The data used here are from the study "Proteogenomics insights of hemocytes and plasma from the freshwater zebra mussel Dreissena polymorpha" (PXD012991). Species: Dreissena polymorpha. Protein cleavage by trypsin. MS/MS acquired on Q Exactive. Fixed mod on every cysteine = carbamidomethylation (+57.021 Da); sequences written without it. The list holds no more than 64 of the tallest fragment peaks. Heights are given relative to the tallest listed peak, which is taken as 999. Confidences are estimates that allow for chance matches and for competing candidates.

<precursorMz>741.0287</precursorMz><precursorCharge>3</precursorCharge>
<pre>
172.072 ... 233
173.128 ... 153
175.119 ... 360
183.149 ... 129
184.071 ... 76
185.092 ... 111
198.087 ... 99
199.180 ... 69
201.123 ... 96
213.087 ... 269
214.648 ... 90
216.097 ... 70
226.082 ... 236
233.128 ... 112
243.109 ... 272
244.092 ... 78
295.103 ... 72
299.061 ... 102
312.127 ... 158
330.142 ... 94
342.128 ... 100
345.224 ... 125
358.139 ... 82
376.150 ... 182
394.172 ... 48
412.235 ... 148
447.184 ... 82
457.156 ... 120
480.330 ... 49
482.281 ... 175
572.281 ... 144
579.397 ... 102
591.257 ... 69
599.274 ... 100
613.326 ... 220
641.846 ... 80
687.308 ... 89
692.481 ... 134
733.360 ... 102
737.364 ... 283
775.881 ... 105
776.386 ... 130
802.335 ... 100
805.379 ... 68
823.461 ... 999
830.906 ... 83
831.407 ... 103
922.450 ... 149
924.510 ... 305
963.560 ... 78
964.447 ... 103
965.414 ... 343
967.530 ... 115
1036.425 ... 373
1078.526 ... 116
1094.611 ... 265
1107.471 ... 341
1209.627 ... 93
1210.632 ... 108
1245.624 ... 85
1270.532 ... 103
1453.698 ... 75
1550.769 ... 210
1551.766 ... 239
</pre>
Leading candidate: NGASVNQPDEDGLTPIMHAVR
Chance of being right: 99%
Monoisotopic mass: 2220.0593 Da
Matched intensity: 56%
Bonds covered: 13 of 20
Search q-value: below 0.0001
Stretches of unproven order: N1-G2, V5-Q7, D9-E10, G12-L13, P15-I16, A19-V20
Assigned peaks: y1 (175.119), y3 (345.224), y4 (482.281), y5 (613.326), y7 (823.461), y7(2+) (412.235), y8 (924.510), y10 (1094.611), y11 (1209.627), y13 (1453.698), y14 (1550.769), y14(2+) (775.881), b2 (172.072), b3 (243.109), b4 (330.142), y4-17(2+) (233.128), y15-18(2+) (830.906), y15-17(2+) (831.407), b3-17 (226.082), b4-18 (312.127), internal-PD-28 (185.092), internal-GAS-18 (198.087), internal-PD (213.087), internal-GAS (216.097), internal-PDE (342.128), internal-PDED (457.156), y14(2+) isotope (776.386), y11 isotope (1210.632), y14 isotope (1551.766)